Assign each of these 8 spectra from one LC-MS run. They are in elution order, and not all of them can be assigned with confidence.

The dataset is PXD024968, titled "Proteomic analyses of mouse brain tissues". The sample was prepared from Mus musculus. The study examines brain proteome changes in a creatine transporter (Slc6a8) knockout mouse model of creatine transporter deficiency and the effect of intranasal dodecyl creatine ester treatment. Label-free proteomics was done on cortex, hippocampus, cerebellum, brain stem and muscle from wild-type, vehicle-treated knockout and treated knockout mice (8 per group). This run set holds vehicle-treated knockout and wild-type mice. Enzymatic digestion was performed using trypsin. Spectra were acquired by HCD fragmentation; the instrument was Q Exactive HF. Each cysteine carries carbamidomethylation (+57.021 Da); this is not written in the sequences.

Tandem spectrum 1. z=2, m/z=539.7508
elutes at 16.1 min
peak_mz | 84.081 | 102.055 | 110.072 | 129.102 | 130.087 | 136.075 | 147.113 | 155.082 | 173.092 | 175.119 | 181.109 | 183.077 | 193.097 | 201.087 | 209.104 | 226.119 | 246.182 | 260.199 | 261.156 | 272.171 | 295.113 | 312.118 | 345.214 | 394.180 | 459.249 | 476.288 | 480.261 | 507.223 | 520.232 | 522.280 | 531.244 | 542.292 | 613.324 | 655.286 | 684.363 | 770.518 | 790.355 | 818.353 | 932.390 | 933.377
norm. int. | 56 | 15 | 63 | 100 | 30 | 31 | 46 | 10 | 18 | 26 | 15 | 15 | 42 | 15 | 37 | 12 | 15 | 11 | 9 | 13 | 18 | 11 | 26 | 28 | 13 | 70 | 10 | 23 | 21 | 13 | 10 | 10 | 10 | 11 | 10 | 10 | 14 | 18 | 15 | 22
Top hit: GYDRYYNK - 65%; or something unlisted - 35%
Interpreted peaks: y(1) at 147.113 | y(2) at 261.156 | b(5) at 655.286 | b(6) at 818.353 | b(7) at 932.390 | y(1)-H2O at 129.102 | y(1)-NH3 at 130.087 | a(2) at 193.097 | a(6) at 790.355 | precursor-NH3(2+) at 531.244 | Imm-K-NH3 at 84.081 | Imm-Y at 136.075

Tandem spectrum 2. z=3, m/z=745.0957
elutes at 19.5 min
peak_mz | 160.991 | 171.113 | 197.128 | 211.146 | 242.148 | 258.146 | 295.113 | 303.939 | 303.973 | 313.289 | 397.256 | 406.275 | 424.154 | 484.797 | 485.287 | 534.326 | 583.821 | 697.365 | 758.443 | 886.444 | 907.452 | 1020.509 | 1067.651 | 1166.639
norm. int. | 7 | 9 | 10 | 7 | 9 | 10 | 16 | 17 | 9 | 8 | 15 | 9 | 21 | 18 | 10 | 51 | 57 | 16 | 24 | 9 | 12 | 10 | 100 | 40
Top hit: unknown

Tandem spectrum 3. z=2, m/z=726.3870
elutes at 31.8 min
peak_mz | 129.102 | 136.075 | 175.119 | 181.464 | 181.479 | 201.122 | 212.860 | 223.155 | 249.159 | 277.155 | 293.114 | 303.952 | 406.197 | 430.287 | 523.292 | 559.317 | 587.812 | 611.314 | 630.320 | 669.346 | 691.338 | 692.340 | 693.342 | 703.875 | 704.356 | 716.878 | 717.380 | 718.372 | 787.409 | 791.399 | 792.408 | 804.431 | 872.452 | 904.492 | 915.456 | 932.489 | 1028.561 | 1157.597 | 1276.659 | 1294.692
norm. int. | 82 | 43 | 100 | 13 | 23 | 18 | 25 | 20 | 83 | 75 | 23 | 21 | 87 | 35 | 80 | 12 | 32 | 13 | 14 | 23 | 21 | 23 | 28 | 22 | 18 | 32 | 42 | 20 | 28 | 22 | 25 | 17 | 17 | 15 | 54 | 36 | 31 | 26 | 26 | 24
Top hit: no peptide assigned

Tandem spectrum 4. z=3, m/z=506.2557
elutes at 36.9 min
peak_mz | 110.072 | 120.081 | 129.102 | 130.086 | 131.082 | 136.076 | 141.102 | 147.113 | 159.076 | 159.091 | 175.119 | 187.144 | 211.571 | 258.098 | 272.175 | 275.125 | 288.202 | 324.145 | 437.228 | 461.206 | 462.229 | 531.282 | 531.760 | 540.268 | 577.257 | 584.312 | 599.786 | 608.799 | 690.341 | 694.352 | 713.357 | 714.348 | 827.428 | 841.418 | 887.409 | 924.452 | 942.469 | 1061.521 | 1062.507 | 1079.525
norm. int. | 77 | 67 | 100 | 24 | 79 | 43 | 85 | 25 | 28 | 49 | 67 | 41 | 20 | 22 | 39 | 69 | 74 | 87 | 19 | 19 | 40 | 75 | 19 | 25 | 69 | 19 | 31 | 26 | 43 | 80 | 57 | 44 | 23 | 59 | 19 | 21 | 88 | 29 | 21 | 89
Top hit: no confident match

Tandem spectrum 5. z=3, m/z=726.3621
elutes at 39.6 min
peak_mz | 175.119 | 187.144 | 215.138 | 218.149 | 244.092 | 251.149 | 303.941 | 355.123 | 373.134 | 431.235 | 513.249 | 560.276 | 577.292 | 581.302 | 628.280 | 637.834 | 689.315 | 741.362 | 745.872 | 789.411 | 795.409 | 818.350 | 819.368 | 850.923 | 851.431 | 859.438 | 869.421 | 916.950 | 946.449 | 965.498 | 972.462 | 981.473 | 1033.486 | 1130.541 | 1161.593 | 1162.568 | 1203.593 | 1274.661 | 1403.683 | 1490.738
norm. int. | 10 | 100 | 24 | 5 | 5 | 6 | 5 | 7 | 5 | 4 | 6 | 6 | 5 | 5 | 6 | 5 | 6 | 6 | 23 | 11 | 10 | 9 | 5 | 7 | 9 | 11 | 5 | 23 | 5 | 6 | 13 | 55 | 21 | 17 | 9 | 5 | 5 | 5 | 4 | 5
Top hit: unassigned
Part of the spectrum fits: TLEDQVSELKSKEEEQQR, charge 3, m/z 726.03; its peaks: y(1) at 175.119 | b(2) at 215.138 | y(3) at 431.235 | y(4) at 560.276 | y(8) at 1033.486 | y(9) at 1161.593 | y(12) at 1490.738

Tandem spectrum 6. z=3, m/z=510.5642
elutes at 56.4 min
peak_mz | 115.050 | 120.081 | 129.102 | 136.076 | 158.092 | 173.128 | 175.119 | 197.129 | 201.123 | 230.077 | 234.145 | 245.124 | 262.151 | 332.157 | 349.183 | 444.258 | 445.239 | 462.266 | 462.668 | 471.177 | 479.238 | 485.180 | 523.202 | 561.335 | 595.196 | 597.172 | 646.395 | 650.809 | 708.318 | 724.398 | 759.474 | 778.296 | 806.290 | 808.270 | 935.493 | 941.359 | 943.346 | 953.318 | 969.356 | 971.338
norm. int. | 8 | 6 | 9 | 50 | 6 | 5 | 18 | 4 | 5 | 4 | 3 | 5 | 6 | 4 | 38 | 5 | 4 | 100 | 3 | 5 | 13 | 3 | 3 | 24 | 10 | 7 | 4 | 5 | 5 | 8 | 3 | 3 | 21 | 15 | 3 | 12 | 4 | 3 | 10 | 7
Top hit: M[+15.9949]DNAEACFILSSR - 90%
Bonds covered: 4 of 12
Interpreted peaks: y(1) at 175.119 | y(2) at 262.151 | y(3) at 349.183 | y(4) at 462.266 | y(1)-NH3 at 158.092 | y(2)-NH3 at 245.124 | y(3)-NH3 at 332.157 | y(4)-H2O at 444.258 | y(4)-NH3 at 445.239 | internal-LS-CO at 173.128 | internal-LS at 201.123 | internal-DN at 230.077 | Imm-F at 120.081

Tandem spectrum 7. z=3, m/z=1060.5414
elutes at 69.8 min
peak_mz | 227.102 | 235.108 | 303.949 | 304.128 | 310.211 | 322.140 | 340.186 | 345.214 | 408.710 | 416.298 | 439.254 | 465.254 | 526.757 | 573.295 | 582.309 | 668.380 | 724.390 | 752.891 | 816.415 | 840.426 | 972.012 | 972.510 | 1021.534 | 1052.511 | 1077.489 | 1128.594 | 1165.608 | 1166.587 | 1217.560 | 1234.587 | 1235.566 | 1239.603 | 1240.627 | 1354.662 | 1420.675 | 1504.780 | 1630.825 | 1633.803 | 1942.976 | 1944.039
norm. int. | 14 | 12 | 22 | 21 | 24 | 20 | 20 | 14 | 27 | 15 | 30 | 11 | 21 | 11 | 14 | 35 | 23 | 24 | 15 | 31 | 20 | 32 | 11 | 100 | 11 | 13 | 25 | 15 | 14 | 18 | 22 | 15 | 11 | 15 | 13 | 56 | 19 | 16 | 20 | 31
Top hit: no peptide assigned

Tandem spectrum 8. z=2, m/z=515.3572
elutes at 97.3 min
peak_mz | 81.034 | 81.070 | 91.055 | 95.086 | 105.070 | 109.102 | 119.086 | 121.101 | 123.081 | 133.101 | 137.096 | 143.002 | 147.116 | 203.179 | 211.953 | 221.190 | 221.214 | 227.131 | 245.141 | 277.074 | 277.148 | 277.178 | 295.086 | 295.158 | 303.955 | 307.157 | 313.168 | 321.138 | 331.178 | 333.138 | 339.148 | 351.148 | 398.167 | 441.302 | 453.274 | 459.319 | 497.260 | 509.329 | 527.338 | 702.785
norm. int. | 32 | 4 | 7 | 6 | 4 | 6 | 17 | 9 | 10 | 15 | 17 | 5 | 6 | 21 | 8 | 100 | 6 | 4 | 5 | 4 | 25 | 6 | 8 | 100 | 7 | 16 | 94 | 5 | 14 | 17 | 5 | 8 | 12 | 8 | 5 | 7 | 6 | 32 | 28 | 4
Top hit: none found